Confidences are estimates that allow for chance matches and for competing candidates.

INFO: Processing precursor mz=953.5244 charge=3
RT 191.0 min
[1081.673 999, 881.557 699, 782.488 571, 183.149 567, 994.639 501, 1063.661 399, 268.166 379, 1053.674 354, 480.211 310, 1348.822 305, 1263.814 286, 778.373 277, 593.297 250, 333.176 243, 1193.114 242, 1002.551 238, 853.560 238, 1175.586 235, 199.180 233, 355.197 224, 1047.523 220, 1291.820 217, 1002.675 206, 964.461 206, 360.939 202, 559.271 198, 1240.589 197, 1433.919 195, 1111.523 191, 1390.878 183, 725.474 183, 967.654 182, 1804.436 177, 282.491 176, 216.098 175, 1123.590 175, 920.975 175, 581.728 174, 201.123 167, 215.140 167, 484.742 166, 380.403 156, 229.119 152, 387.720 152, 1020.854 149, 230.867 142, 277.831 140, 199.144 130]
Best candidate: RVVVTGIGVLSPIGLSAGAFWNALM[+15.9949]EGK
Conf.: 0.90
Alternatives: n/a
Modified residues: oxidation on M25
Formula: C130H212N34O36S
Calculated mass: 2857.5524 Da
Bond coverage: 12 of 27
Protein: 3-oxoacyl-[acyl-carrier-protein] synthase 2 (fabF, Q8KAN8)
Measured neutral mass: 2857.551 Da
Peak identities: b11 1081.67, b9 881.56, b8 782.49, b10 994.64, b11-H2O 1063.66, internal PIG 268.17, a11 1053.67, y4 480.21, b14 1348.82, a13 1263.81, y7 778.37, y5 593.30, y3 333.18, a9 853.56, y11-CH4SO 1175.59, internal SPIG 355.20, y9-CH4SO 1047.52, b13 1291.82, y8 964.46, y9 1111.52, internal SAG 216.10, internal VT 201.12, internal VV 199.14

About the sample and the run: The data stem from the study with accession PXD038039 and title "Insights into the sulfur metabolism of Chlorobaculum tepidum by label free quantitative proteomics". Sample organism: Chlorobaculum tepidum TLS. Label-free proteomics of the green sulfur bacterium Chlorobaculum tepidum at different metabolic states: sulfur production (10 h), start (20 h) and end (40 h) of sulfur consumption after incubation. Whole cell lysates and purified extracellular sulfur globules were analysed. Conditions of this sample: material: whole cell lysate; time: 40 hours post incubation. The proteins underwent trypsin digestion. Fragmentation = HCD.